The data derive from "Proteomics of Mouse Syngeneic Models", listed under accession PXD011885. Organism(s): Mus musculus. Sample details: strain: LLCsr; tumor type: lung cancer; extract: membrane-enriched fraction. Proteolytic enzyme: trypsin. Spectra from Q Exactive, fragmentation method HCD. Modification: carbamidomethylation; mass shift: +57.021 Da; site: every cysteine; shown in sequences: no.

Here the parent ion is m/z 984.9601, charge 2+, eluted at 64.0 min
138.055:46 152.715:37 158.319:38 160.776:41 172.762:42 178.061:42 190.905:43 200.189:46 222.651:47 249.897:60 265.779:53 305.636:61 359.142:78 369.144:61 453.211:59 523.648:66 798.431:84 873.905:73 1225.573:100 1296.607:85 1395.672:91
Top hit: [+42.0106]-MNASQVAGEEAPQSGHSVK (0.60); or something unlisted (0.40)
Fragment ions: 359.14 [b3], 1225.57 [y12], 1296.61 [y13], 1395.67 [y14]